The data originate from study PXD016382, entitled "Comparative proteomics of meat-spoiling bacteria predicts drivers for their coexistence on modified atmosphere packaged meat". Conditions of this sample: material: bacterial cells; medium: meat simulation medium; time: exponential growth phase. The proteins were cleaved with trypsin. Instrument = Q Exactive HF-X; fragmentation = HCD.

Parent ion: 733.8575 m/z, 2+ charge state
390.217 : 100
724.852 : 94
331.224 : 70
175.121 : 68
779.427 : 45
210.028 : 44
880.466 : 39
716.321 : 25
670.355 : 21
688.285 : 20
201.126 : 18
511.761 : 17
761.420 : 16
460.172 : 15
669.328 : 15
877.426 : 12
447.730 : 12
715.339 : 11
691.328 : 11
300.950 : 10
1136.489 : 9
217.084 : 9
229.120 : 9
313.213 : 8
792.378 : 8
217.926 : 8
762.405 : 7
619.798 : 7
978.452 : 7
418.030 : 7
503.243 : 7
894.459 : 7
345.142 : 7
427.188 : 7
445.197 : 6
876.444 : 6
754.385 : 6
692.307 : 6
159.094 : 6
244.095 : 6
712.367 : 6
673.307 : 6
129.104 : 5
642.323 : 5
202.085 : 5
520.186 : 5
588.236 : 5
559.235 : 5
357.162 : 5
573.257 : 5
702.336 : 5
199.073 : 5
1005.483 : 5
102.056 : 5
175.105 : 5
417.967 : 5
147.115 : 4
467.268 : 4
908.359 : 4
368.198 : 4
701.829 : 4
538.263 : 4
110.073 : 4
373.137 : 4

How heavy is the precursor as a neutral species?
Taking the proton mass 1.00728 off the m/z and then multiplying by 2 gives 1465.700 Da.

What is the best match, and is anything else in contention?
EVSEQN(deam)GYIDRR (confident, 99%)

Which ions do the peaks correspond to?
102.06 is a1+; 175.12 is y1+; 199.07 is int SE-H2O; 201.13 is a2+; 217.08 is int SE; 229.12 is b2+; 244.10 is int QN(deam); 313.21 is y2-H2O+; 331.22 is y2+; 345.14 is int SEQ; 373.14 is int EQN(deam); 390.22 is y6++; 427.19 is b4-H2O+; 445.20 is b4+; 447.73 is y7++; 460.17 is int SEQN(deam); 503.24 is y8-NH3++; 511.76 is y8++; 573.26 is b5+; 619.80 is y10++; 669.33 is y11++; 688.29 is b6+; 724.85 is precursor-H2O++; 761.42 is y6-H2O+; 762.41 is y6-NH3+; 779.43 is y6+; 876.44 is y7-H2O+; 877.43 is y7-NH3+; 894.46 is y7+; 908.36 is b8+; 1005.48 is y8-NH3+; 1136.49 is b10+